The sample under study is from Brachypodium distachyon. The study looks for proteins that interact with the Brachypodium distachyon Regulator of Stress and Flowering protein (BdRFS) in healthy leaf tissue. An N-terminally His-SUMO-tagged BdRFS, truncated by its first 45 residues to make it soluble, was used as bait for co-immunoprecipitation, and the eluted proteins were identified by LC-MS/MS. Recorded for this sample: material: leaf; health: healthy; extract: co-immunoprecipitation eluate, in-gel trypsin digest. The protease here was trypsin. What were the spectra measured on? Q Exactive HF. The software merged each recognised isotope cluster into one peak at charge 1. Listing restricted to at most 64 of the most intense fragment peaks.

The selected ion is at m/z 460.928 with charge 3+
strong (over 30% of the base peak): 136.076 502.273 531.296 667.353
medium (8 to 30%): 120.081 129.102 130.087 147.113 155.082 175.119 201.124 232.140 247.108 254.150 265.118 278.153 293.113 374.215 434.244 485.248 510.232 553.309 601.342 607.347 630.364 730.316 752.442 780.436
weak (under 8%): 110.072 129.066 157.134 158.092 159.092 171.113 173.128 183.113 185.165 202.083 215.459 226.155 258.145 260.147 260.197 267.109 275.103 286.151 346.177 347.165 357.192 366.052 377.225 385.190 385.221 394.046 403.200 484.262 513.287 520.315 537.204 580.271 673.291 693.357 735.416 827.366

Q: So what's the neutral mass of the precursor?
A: Neutral mass = 3 × (m/z − 1.00728) = 1379.762 Da.

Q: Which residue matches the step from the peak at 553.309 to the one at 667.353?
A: The difference is 114.044, which corresponds to asparagine (N), residue mass 114.043.

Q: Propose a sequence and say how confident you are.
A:
* DRLPANLVQAQR [secure, 99%]

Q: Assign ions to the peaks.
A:
531.296: b10-NH3(2+)
502.273: y4
667.353: b6
175.119: y1
601.342: y5
780.436: b7
752.442: a7
374.215: y3
553.309: b5
485.248: y4-NH3
357.192: y3-NH3
484.262: y4-H2O
286.151: y2-NH3
158.092: y1-NH3
385.221: b3

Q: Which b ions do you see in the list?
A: b3, b5, b6 and b7.